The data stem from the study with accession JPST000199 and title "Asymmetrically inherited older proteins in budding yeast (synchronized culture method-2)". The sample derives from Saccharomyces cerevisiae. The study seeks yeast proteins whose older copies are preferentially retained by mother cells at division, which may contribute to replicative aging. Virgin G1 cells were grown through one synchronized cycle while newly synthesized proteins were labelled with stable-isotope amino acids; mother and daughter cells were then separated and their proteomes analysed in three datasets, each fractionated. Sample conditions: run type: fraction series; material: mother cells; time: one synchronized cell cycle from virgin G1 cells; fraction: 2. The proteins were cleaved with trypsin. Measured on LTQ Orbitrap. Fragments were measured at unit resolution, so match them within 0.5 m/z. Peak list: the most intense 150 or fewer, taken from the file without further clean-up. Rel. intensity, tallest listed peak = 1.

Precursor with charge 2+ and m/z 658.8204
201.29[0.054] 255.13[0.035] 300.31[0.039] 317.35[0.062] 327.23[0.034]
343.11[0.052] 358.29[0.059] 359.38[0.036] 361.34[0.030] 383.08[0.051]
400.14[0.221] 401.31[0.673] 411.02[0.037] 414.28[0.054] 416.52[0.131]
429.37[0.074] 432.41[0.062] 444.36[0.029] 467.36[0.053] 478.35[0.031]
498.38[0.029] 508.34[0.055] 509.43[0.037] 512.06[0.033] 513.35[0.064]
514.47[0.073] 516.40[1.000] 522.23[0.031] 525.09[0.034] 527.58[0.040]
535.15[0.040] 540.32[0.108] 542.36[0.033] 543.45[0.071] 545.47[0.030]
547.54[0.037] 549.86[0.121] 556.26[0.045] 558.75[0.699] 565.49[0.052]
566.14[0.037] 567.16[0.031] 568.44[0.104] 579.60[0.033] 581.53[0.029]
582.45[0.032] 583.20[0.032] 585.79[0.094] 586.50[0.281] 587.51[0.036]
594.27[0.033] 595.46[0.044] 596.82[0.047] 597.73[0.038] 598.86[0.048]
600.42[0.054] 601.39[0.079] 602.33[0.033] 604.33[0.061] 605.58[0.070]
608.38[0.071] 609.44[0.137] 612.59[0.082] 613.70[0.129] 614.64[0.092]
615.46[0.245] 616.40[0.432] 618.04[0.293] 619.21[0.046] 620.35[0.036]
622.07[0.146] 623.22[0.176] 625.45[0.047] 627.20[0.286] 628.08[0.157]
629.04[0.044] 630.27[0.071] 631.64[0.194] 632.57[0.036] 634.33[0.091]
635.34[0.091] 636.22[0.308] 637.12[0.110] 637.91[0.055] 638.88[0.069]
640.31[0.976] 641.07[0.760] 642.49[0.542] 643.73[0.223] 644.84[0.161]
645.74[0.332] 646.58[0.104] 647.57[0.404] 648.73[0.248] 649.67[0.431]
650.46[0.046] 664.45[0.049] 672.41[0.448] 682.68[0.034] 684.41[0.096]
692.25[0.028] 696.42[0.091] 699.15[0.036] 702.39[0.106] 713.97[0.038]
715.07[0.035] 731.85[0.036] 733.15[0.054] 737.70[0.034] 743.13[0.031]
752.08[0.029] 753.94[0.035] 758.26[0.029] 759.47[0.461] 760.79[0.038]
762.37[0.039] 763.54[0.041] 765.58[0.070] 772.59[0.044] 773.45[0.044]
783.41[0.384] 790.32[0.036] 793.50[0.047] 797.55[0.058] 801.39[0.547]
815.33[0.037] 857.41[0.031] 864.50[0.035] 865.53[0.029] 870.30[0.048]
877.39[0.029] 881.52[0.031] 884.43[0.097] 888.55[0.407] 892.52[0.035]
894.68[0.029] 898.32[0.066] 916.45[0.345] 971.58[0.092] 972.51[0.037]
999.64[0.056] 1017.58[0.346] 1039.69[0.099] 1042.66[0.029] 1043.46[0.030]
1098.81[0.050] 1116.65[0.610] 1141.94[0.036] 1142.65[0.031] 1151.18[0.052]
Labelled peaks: y3+ = 401.31 | y4+ = 516.40 | y5+ = 615.46 | y6+ = 672.41 | y7+ = 759.47 | y8+ = 888.55 | y9+ = 1017.58 | y10+ = 1116.65 | y10++ = 558.75 | b2+ = 201.29 | b3+ = 300.31 | b4+ = 429.37 | b7+ = 702.39 | b8+ = 801.39 | b9+ = 916.45 | b11+ = 1142.65 | y4-H2O+ = 498.38 | y10-H2O++ = 549.86 | b5-H2O+ = 540.32 | b7-H2O+ = 684.41 | precursor-H2O++ = 649.67
Proposed peptide: TVVEESGVDPER
Chance of being right: 0.99
Alternative assignments: none found
Molecular formula: C54H89N15O23
Theoretical neutral mass: 1315.6256 Da
Matched intensity: 36%
Bonds covered: 9 of 11
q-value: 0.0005
Protein match: D-ribulokinase YDR109C (YDR109C, Q04585)
Observed mass: 1315.626 Da
Order not shown by the fragments: T1-V2, P10-E11